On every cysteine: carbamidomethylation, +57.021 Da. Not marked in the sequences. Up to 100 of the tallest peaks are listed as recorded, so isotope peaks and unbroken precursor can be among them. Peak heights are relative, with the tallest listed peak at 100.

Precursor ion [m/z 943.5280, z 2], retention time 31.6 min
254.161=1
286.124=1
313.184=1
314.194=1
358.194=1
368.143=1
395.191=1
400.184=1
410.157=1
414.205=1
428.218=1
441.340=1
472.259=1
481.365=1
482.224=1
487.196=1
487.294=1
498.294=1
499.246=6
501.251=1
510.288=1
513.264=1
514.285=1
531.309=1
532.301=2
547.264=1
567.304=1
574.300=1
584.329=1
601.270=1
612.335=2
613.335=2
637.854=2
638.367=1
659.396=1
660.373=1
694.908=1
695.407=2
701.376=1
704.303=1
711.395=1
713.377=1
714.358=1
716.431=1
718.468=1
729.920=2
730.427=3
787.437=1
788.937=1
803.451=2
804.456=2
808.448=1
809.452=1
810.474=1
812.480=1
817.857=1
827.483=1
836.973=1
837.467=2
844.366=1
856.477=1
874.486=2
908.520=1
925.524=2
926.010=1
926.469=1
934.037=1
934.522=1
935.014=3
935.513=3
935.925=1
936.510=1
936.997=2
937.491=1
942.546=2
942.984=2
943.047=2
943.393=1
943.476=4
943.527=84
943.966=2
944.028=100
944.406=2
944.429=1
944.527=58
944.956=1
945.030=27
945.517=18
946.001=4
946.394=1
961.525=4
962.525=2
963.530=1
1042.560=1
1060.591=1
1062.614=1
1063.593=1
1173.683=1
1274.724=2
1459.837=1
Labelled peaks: {"531.309": "y4", "659.396": "y5", "716.431": "y6", "803.451": "y7", "874.486": "y8", "961.525": "y9", "1060.591": "y10", "1173.683": "y11", "1274.724": "y12", "637.854": "y12²⁺", "729.920": "y14²⁺", "787.437": "y15²⁺", "836.973": "y16²⁺", "313.184": "b3", "428.218": "b4", "499.246": "b5", "612.335": "b6", "713.377": "b7", "925.524": "b9", "856.477": "b17²⁺", "514.285": "y4-NH3", "472.259": "y9-H2O²⁺", "1042.560": "y10-H2O", "482.224": "b5-NH3", "808.448": "b8-H2O", "908.520": "b9-NH3", "934.522": "precursor-H2O²⁺", "935.014": "precursor-NH3²⁺", "943.527": "precursor²⁺", "730.427": "y14²⁺ 13C", "804.456": "y7 13C", "809.452": "b8-H2O 13C", "837.467": "y16²⁺ 13C", "935.513": "precursor-NH3²⁺ 13C", "944.028": "precursor²⁺ 13C", "944.527": "precursor²⁺ 13C2", "945.030": "precursor²⁺ 13C3", "962.525": "y9 13C", "963.530": "y9 13C2"}
What it could be:
- NVVDAITLVSASGKPMKR, 99%
Modified residues: none
Elemental formula: C81H144N24O25S
Calculated monoisotopic mass: 1885.0455 Da
Mass error: -2.2 ppm
Matched intensity: 81%
Backbone bonds with an ion: 14 of 17
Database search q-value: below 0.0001
Order not fixed by the main ion series: N1-V2, P15-K17

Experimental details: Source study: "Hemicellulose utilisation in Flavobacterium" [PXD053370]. Taxon: Flavobacterium sp. F52. Sample conditions: strain: DSM2064 (UW101); material: whole cells; medium: minimal A medium with glucose. The digest was prepared with trypsin. MS/MS acquired on Orbitrap Fusion.